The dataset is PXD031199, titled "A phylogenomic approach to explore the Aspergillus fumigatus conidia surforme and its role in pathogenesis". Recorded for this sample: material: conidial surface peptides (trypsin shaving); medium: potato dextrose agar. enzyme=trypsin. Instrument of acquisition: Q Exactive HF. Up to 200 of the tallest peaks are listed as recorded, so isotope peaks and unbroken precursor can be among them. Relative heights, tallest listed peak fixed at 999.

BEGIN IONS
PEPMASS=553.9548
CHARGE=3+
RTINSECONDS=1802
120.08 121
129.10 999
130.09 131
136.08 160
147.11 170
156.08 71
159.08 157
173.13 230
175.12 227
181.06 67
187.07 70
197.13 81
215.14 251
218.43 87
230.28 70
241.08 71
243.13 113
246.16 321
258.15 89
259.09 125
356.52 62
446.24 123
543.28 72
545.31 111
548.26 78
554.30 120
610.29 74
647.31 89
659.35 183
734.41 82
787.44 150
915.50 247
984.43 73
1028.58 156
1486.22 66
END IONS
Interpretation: IEGM[Oxidation]NALQKNVAEAR (prob. 0.99)
Mass error: +0.9 ppm | Explained intensity: 36% | Bond coverage: 9 of 14 | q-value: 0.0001 | Cleavage: one end was not made by the enzyme | Order taken from the database: I1-E2, G3-A6, A12-E13
Fragment matches:
ion	m/z
y1	175.12
a2	215.14
b2	243.13
y2	246.16
y4	446.24
y5	545.31
y6	659.35
y7	787.44
y8	915.50
y9	1028.58